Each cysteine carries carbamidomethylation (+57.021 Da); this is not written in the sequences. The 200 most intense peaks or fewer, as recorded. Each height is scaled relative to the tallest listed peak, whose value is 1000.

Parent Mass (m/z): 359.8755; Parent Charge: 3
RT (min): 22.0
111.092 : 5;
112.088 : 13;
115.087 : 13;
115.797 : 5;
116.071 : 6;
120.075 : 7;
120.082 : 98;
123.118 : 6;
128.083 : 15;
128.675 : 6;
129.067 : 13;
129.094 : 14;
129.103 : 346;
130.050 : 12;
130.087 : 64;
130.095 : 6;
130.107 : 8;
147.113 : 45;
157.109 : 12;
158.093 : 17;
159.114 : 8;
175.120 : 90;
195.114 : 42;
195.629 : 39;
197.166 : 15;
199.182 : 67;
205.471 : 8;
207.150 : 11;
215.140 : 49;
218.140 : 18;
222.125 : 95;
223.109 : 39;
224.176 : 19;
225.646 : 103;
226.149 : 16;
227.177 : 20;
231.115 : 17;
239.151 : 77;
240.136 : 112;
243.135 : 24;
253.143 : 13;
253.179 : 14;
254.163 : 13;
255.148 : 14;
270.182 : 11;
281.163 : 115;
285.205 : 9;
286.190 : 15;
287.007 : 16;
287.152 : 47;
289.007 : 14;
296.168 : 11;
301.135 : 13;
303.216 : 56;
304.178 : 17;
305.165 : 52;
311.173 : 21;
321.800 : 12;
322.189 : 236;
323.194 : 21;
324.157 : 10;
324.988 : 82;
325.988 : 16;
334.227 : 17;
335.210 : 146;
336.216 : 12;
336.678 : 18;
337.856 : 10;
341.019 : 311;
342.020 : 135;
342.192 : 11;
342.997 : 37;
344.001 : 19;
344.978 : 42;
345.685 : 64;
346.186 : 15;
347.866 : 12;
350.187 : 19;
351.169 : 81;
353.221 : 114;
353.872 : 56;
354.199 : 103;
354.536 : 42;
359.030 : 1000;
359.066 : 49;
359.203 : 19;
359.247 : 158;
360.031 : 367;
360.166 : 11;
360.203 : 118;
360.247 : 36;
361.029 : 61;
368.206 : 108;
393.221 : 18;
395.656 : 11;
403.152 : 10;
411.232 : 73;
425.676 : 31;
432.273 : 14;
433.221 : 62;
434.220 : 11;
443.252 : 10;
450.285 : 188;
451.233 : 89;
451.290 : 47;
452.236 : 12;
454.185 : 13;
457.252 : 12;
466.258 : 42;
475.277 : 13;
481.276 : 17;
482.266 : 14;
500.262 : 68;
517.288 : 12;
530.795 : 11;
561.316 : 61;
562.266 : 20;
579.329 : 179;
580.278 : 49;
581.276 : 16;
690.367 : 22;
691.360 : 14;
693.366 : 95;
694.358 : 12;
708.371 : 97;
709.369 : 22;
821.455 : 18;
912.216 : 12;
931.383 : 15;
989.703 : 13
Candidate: QKLEEFRK
How sure: 0.99
Runners-up: none close
Calculated monoisotopic mass: 1076.5978 Da | Backbone bonds with an ion: 7 of 7 | From protein: SURP and G-patch domain-containing protein 1 (SUGP1, Q8IWZ8) | Location: 311-318 | Species: Homo sapiens | Precursor neutral mass: 1076.605 Da | Order not fixed by the main ion series: none
Labelled peaks: 129.103 (y1-H2O); 450.285 (y3); 579.329 (y4); 281.163 (y4-H2O²⁺); 353.221 (b3-NH3); 240.136 (b2-NH3); 225.646 (y3²⁺); 354.199 (precursor-NH3³⁺); 120.082 (immonium F); 708.371 (y5); 239.151 (b2-H2O); 411.232 (y6²⁺); 345.685 (y5-H2O²⁺); 130.087 (y1-NH3); 433.221 (EFR internal); 561.316 (y4-H2O); 353.872 (precursor-H2O³⁺); 303.216 (y2); 451.290 (y3 isotope); 147.113 (y1); 354.536 (precursor-NH3³⁺ isotope); 466.258 (b7²⁺); 709.369 (y5 isotope); 690.367 (y5-H2O); 562.266 (EEFR internal); 821.455 (y6); 481.276 (b4-H2O); 226.149 (y3²⁺ isotope); 346.186 (y5-H2O²⁺ isotope); 286.190 (y2-NH3); 482.266 (b4-NH3); 432.273 (y3-H2O); 112.088 (immonium R-NH3); 475.277 (y7²⁺); 457.252 (b7-H2O²⁺); 285.205 (y2-H2O)

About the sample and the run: The specimen is from Homo sapiens. Cleavage enzyme: trypsin. Fragmentation was done with HCD.